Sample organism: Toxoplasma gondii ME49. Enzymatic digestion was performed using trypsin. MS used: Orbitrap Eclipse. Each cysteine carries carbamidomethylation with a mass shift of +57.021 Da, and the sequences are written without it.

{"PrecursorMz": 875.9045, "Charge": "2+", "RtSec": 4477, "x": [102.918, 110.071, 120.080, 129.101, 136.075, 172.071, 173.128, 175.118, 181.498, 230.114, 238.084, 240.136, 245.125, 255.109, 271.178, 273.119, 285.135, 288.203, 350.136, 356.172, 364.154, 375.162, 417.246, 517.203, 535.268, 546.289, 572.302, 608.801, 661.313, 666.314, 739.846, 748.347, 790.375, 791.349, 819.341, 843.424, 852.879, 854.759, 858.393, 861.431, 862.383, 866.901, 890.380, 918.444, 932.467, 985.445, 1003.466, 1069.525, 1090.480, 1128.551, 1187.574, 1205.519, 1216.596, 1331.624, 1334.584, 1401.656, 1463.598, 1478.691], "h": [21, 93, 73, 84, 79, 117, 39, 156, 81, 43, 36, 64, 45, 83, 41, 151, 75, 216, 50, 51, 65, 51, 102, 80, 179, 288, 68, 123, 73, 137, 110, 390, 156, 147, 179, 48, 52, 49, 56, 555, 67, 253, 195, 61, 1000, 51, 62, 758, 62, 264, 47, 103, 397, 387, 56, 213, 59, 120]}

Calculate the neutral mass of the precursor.
Subtract 1.00728 from the m/z and multiply the result by 2: 1749.794 Da.

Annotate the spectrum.
immonium H = 110.071, immonium F = 120.080, b2 = 172.071, y1 = 175.118, a3 = 245.125, b3-18 = 255.109, y2-17 = 271.178, b3 = 273.119, internal-FH = 285.135, y2 = 288.203, internal-FHA = 356.172, y3 = 417.246, b5-18 = 517.203, y9(2+) = 535.268, y4 = 546.289, y10(2+) = 608.801, y5 = 661.313, y11(2+) = 666.314, y12(2+) = 739.846, y6 = 748.347, y13(2+) = 790.375, a7 = 791.349, b7 = 819.341, y7-18 = 843.424, y7 = 861.431, a8 = 862.383, p-18(2+) = 866.901, b8 = 890.380, y8 = 932.467, b9-18 = 985.445, b9 = 1003.466, y9 = 1069.525, b11 = 1205.519, y10 = 1216.596, y11 = 1331.624, b13 = 1463.598, y12 = 1478.691

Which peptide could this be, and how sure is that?
GNTFDFHALSDEELR (confidence 0.99)

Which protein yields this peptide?
Uncharacterized protein (TGME49_231410, A0A125YYF7), residues 493 to 507.

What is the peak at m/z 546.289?
m/z 546.289 is labelled y4, which refers to the last 4 residues (EELR), charge 1+.

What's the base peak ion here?
m/z 932.467 is identified as y8, representing the last 8 residues (ALSDEELR), charge 1+.